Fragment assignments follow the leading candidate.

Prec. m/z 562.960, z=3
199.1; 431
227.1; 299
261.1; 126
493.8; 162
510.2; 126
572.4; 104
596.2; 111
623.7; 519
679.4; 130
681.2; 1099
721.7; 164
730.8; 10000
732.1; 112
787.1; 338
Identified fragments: y11^2 (623.7), y12^2 +D (681.2), y13^2 +V (730.8), b2 +LI (227.1), a2 (199.1)
Proposed sequence: LIVDFLASVHN[+0.9840]TDNK
Certainty: favoured, 65%
Close rivals: LIVDFLASVHNTDN[+0.9840]K, outside chance, 15%
The site of the modification is ambiguous.
Measured neutral mass: 1685.858 Da

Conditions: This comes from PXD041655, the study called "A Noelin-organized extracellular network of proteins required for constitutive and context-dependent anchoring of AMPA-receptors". The study's record names Mus musculus and Rattus norvegicus. Cleaved with trypsin. Which fragmentation method? CID. Low-resolution MS/MS; allow 0.5 m/z on fragment masses.